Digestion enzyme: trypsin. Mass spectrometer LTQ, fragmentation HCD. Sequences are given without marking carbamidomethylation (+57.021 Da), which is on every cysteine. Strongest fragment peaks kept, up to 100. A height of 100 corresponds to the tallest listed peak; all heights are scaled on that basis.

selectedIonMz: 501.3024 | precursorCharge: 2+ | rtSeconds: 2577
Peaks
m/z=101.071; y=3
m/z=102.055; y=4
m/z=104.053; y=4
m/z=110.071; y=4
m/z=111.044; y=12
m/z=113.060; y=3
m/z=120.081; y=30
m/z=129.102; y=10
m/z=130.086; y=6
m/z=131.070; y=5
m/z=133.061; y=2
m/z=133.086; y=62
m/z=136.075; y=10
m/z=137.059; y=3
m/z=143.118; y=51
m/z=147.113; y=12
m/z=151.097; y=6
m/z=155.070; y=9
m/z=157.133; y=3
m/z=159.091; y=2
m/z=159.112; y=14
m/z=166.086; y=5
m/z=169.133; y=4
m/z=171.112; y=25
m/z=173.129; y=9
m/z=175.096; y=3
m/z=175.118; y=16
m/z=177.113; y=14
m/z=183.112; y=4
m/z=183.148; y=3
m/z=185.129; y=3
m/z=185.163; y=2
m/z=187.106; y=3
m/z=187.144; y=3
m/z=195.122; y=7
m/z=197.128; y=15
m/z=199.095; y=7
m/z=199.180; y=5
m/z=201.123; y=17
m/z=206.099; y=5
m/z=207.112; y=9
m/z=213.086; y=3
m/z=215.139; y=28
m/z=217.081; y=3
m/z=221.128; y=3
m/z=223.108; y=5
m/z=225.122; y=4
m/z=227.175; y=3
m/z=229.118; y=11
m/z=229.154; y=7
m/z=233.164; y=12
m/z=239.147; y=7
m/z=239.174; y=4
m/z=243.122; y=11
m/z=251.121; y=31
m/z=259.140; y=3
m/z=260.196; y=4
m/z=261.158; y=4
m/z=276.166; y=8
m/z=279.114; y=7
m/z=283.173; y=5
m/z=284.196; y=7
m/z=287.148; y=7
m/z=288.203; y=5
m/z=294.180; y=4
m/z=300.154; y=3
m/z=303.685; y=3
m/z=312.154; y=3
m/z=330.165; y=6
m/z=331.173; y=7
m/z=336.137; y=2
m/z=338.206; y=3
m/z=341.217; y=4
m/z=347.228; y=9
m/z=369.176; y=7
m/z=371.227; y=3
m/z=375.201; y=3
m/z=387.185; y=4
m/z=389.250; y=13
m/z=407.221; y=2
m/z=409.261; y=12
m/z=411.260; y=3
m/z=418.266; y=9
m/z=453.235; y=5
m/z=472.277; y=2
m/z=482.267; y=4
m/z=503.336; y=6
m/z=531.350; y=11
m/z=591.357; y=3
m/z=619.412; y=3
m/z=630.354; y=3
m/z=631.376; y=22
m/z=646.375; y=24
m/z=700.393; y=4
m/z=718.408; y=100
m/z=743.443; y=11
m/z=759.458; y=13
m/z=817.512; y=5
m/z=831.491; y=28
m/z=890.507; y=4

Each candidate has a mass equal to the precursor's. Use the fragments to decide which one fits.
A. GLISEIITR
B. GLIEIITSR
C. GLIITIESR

The peptide is GLISEIITR (A). Matched ions (b and y): 9 for A, 5 for B and 5 for C.

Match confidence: very high, 98%
Ion assignments:
y6	718.408
a2	143.118
y7	831.491
b2	171.112
y5	631.376
y1	175.118
y3	389.250
y2	276.166
b3	284.196
int ISE	330.165
y6-H2O	700.393
immonium E	102.055
y2-NH3	259.140
int ISE-H2O	312.154
b4	371.227